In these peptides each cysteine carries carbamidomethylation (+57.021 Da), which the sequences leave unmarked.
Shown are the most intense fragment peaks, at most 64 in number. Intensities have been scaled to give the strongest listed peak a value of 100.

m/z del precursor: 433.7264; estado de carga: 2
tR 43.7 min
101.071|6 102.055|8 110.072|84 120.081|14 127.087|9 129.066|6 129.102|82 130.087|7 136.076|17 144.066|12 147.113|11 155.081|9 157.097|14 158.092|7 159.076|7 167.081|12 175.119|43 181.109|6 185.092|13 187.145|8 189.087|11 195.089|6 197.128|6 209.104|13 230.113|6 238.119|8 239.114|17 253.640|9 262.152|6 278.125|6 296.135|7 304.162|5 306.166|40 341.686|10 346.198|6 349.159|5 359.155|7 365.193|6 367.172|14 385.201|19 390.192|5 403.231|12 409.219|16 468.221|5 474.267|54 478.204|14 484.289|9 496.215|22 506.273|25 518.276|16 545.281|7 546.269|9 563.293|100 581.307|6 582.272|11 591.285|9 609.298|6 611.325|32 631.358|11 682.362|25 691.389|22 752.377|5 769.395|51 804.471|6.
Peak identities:
563.293 b6
110.072 Imm-H
474.267 y4
769.395 y7
175.119 y1
306.166 y5(2+)
611.325 y5
682.362 y6
385.201 y7(2+)
157.097 a2
367.172 int. SAHA
185.092 b2
209.104 int. AH
403.231 y3
167.081 b2-H2O
341.686 y6(2+)
238.119 b3-H2O
102.055 Imm-E
159.076 int. SA
296.135 int. SAH
158.092 y1-NH3
545.281 b6-H2O
181.109 int. AH-CO
278.125 int. SAH-H2O
304.162 y2
Sequence: PSAHAVER (prob. 99%)
PTMs: none; Formula: C36H59N13O12; Calculated monoisotopic mass: 865.4406 Da; Precursor error: -2.7 ppm; Bonds covered: 7 of 7; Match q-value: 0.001; Protein match: Aminoglycoside phosphotransferase domain-containing protein (DPMN_187918, A0A9D4DQD2); Protein positions: 319-326; Neutral mass: 865.438 Da

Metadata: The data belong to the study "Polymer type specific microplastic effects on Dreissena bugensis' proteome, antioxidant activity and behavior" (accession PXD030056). The sample was prepared from Dreissena rostriformis bugensis. Experimental condition: material: digestive gland. Proteins were proteolysed with trypsin. The experiment used Q Exactive HF-X as its mass spectrometer.